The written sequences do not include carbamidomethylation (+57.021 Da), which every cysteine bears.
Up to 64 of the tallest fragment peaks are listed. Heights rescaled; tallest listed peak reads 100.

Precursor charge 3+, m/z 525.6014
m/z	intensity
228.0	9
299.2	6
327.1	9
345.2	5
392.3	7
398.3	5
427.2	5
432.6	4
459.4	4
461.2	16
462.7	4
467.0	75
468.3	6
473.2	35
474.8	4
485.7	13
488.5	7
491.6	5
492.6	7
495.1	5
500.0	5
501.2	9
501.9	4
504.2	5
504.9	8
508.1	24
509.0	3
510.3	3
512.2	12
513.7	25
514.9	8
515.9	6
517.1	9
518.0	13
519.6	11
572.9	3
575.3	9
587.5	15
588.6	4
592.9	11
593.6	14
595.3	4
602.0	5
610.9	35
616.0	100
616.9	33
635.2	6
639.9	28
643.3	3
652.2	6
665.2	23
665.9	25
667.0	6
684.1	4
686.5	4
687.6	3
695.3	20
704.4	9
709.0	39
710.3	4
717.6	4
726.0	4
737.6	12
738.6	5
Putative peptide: TGSVGQNRAEASLER
Match confidence: almost certain, 99%
Mods: none
Elemental formula: C62H107N23O25
Theoretical neutral mass: 1573.7808 Da
Mass error: +1.0 ppm
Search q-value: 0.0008
Neutral mass: 1573.782 Da
Marked peaks:
ion	m/z
b3-H2O	228.0
b4-H2O	327.1
b4	345.2
y13+++	473.2
b10++	501.2
y4	504.2
b6-H2O	512.2
parent-H2O+++	519.6
y5	575.3
y10++	587.5
y11++	616.0
y12++	665.2
y6	704.4
y13++	709.0
y14++	737.6

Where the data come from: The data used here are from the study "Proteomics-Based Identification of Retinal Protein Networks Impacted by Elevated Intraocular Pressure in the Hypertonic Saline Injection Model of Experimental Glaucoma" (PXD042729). The analysed material came from Rattus norvegicus. The sample: strain: Brown Norway; material: retina; health: ocular hypertension; treatment: hypertonic saline episcleral vein injection; time: 3 weeks after ocular hypertension. The digestion used trypsin. Spectrometer: LTQ Orbitrap Velos. The fragment scans are low resolution (about ±0.5 m/z).